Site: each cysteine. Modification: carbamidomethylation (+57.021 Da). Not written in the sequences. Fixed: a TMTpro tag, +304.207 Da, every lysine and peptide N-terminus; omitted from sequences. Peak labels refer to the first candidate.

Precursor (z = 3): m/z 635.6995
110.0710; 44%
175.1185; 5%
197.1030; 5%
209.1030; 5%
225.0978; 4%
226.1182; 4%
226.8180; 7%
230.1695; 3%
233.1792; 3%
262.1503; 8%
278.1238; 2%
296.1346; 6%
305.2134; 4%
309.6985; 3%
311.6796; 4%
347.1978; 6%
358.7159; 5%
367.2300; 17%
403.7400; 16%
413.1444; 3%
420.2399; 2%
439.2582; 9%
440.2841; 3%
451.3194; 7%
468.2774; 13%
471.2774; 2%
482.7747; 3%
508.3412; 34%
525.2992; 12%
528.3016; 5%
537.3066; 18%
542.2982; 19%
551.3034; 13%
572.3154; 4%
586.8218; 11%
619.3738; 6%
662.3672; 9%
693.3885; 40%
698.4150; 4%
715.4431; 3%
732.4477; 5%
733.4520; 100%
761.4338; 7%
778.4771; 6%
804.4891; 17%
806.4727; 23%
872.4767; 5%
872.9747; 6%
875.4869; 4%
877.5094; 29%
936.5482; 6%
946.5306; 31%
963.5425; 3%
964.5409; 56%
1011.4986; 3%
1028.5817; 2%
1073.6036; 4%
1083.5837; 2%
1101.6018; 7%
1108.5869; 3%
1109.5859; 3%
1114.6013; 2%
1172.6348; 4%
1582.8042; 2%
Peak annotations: 451.3194 = y(1) +K, 508.3412 = y(2) +G, 733.4520 = y(4) +PQ, 367.2300 = y(4)(2+), 804.4891 = y(5) +A, 471.2774 = y(6)(2+) +H, 1028.5817 = y(7) +S, 468.2774 = b(1) +Y, 525.2992 = b(2) +G, 693.3885 = b(4) +PA, 806.4727 = b(5) +L, 877.5094 = b(6) +A, 964.5409 = b(7) +S, 1101.6018 = b(8) +H, 551.3034 = b(8)(2+), 1172.6348 = b(9) +A, 586.8218 = b(9)(2+), 619.3738 = y(3)-17, 715.4431 = y(4)-18, 358.7159 = y(4)-17(2+), 946.5306 = b(7)-18, 1083.5837 = b(8)-18, 542.2982 = b(8)-18(2+), 440.2841 = a(1), 778.4771 = a(5), 936.5482 = a(7), 1073.6036 = a(8), 197.1030 = internal SH-28, 209.1030 = internal HA, 225.0978 = internal SH, 226.1182 = internal PQ, 278.1238 = internal ASH-18, 296.1346 = internal ASH, 110.0710 = Imm-H, 305.2134 = cleaved tag
ID: YGPALASHAPQGK
Est. probability: 99%
Not ruled out: none found
Modified residues: only the fixed ones; Calculated monoisotopic mass: 1904.0765 Da; Matched intensity: 78%; Cleavages seen: 10 of 12; Stretches of unproven order: P3-A4, P10-Q11

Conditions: The protease used was trypsin. The mass spectrometer was Orbitrap Fusion Lumos.